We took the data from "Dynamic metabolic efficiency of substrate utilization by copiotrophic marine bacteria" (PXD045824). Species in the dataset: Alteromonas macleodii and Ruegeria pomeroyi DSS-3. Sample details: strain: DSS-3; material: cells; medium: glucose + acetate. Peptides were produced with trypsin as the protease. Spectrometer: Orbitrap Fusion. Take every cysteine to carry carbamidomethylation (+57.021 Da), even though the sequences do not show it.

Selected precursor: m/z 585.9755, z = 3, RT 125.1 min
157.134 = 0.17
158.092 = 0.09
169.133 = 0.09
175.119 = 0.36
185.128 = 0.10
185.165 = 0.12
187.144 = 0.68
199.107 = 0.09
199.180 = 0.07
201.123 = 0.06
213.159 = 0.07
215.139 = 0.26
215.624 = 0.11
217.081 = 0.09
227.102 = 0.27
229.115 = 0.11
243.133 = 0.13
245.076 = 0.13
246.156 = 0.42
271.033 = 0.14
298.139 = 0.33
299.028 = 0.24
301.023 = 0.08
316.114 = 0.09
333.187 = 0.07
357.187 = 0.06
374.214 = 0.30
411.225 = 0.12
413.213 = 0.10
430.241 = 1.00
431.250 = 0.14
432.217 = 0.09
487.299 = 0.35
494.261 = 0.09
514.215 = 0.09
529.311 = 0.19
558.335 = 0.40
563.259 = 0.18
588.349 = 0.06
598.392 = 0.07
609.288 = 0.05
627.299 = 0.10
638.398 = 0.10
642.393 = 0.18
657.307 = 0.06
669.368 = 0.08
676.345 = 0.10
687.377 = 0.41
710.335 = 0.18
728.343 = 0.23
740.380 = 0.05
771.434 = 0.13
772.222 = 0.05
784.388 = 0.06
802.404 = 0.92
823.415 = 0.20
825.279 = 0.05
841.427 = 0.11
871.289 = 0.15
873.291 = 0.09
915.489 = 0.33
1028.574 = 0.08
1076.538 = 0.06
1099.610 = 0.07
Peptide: TITDPEALIDEAIQAR
Confidence: 0.99
Other contenders: none found
Modifications: none
Monoisotopic mass: 1754.9050 Da
Share of listed intensity explained: 62%
Backbone bonds with an ion: 11 of 15
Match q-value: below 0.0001
From protein: Isethionate dissimilation regulator (iseR, Q5LQX7)
Taxon: Ruegeria pomeroyi
Measured neutral mass: 1754.905 Da
Order not shown by the fragments: T1-I2, T3-E6
Explained peaks: {"int. AL-CO": 157.134, "y1-NH3": 158.092, "y1": 175.119, "int. AL": 185.128, "a2": 187.144, "int. PE-CO": 199.107, "b2": 215.139, "int. TD": 217.081, "int. PE": 227.102, "int. DE": 245.076, "y2": 246.156, "int. PEA": 298.139, "int. DEA": 316.114, "y3-NH3": 357.187, "y3": 374.214, "int. PEAL": 411.225, "y4": 487.299, "y5": 558.335, "b6": 657.307, "y6-H2O": 669.368, "y6": 687.377, "b7-H2O": 710.335, "b7": 728.343, "y7-H2O": 784.388, "y7": 802.404, "b8-H2O": 823.415, "b8": 841.427, "y8": 915.489, "y9": 1028.574, "y10": 1099.610}